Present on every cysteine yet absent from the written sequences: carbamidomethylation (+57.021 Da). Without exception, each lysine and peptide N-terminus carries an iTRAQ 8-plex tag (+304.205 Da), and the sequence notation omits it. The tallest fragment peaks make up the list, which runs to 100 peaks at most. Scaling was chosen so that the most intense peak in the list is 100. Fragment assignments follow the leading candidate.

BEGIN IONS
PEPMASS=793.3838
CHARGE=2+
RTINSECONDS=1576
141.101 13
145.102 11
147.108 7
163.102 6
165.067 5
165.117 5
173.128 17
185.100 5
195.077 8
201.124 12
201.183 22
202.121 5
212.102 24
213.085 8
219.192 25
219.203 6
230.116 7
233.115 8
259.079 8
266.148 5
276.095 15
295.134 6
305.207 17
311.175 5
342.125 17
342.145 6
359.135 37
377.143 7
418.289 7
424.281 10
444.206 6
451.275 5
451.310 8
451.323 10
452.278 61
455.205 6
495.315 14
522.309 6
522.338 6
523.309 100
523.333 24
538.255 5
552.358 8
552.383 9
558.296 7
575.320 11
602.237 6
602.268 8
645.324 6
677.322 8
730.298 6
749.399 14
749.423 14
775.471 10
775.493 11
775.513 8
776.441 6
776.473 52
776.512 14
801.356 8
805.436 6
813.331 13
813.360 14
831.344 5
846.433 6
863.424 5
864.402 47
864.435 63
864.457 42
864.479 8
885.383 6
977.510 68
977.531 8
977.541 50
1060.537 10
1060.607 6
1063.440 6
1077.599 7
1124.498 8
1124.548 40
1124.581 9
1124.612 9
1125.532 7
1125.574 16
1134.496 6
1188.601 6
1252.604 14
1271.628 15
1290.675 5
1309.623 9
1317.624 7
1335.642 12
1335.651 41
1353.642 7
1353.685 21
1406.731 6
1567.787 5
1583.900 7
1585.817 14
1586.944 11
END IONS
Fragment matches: 233.115 y2 +VD, 1134.496 y10, 452.278 b1 +F, 523.309 b2 +A, 749.423 b4 +PE, 864.435 b5 +D, 977.531 b6 +I, 1124.548 b7 +M[Oxidation], 1252.604 b8 +Q, 1353.685 b9 +T, 444.206 y4-H2O, 846.433 b5-H2O, 1335.651 b9-H2O, 424.281 a1, 495.315 a2
Match: FAPEDIM[Oxidation]QTVD
Certainty: 99%
Other possibilities: none
Modified residues: oxidation on M7 | Molecular formula: C62[13C]7H108N15[15N]O24S | Monoisotopic mass: 1584.7648 Da | Error: -7.4 ppm | Bonds covered: 8 of 10 | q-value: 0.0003 | Neutral mass: 1584.753 Da | Order taken from the database: P3-E4, V10-D11

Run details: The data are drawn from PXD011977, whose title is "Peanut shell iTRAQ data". Species of origin: Arachis hypogaea. Recorded for this sample: run type: fraction series; material: shell; extract: high-pH reversed-phase peptide fraction; itraq channels: mixed treatment conditions. The digestion used trypsin. The experiment used TripleTOF 5600 as its mass spectrometer.